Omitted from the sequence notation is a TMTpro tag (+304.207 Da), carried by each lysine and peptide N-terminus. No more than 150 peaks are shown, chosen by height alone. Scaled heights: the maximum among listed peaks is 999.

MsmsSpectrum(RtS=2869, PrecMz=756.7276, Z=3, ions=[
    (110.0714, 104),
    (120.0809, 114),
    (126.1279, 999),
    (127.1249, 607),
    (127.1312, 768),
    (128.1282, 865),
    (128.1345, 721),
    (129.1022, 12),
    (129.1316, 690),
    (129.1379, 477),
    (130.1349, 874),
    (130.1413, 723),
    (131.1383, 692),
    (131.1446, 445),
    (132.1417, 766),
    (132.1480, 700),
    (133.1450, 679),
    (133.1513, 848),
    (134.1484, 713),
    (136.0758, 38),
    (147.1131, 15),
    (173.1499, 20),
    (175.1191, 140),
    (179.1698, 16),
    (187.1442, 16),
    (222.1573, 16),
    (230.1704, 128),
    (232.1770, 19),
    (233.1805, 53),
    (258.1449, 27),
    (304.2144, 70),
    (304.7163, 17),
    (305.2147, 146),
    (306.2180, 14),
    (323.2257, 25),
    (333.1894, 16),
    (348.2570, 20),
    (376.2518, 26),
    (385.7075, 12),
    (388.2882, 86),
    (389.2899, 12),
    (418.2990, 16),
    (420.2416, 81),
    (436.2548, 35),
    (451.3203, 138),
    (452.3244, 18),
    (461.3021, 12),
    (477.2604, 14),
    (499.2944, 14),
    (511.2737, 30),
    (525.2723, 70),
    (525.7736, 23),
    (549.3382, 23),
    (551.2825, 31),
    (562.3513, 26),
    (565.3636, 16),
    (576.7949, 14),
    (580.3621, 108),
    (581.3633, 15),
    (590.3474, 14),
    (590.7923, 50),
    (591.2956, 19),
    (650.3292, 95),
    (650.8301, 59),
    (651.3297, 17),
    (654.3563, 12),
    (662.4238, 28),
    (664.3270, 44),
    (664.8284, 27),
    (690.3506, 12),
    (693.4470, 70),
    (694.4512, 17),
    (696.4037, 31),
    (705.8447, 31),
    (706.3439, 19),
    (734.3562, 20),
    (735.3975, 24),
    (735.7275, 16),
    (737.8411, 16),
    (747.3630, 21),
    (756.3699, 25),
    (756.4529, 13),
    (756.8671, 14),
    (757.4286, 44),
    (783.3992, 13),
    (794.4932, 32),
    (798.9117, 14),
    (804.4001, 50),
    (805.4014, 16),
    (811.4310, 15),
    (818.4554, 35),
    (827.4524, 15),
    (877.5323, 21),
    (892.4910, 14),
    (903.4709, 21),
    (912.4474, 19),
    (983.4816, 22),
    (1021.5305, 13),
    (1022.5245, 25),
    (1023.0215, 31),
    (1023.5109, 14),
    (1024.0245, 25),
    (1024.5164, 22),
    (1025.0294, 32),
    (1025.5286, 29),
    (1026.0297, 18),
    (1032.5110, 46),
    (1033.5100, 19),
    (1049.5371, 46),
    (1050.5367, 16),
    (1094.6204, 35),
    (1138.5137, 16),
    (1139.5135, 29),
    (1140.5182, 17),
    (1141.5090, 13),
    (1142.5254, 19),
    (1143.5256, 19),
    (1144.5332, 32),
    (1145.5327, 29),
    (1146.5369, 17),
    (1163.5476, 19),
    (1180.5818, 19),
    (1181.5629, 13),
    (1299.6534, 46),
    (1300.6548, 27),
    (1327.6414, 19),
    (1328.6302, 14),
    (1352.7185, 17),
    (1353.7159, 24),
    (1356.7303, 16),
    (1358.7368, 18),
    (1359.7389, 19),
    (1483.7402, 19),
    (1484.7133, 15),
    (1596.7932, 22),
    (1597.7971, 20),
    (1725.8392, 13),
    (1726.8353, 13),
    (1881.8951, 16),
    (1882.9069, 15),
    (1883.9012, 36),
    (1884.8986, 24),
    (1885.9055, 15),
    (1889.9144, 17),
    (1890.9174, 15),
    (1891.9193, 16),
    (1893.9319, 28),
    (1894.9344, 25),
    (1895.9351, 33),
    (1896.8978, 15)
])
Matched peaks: imm. F = 120.0809 | tag reporter = 126.1279 | tag reporter = 127.1249 | tag reporter = 127.1312 | tag reporter = 128.1282 | tag reporter = 128.1345 | tag reporter = 129.1316 | tag reporter = 129.1379 | tag reporter = 130.1349 | tag reporter = 130.1413 | tag reporter = 131.1383 | tag reporter = 131.1446 | tag reporter = 132.1417 | tag reporter = 132.1480 | tag reporter = 133.1450 | tag reporter = 133.1513 | tag reporter = 134.1484 | whole tag = 305.2147 | whole tag iso1 = 306.2180 | b1 = 436.2548 | y1 = 451.3203 | y1 iso1 = 452.3244 | b6 2+ = 525.2723 | b6 2+ iso1 = 525.7736 | b2 = 551.2825 | y2-H2O = 562.3513 | y2 = 580.3621 | y2 iso1 = 581.3633 | b7 2+ = 590.7923 | b7 2+ iso1 = 591.2956 | b8 2+ = 664.3270 | b8 2+ iso1 = 664.8284 | b3-NH3 = 690.3506 | y3 = 693.4470 | y3 iso1 = 694.4512 | precursor-CH4SO 3+ = 735.3975 | precursor-CH4SO 3+ iso1 = 735.7275 | b9 2+ = 737.8411 | y4 = 794.4932 | b4-NH3 = 804.4001 | b4-NH3 iso1 = 805.4014 | y5-CH4SO = 877.5323 | b5-NH3 = 903.4709 | b6-NH3 = 1032.5110 | b6-NH3 iso1 = 1033.5100 | b6 = 1049.5371 | b6 iso1 = 1050.5367 | b7-NH3 = 1163.5476 | b7 = 1180.5818 | a8 = 1299.6534 | a8 iso1 = 1300.6548 | b8 = 1327.6414
Putative peptide: MDRNVEMFM[Oxidation]TIEK
Certainty: 0.99
Modified residues: oxidation on M9
Elemental formula: C85[13C]14H164N20[15N]4O29S3
Precursor error: +0.0 ppm
Share of listed intensity explained: 83%
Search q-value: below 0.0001
Source protein: SWI/SNF complex subunit SMARCC2 (SMARCC2, Q8TAQ2)
Neutral mass: 2267.161 Da
Order taken from the database: R3-E6

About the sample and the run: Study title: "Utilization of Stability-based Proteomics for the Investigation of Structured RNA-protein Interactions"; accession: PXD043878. Source organism: Homo sapiens. Sample conditions: strain: LNCaP; material: nuclear lysate. Peptides were produced with trypsin as the protease. The spectra come from Orbitrap Exploris 480, and fragmentation was by HCD.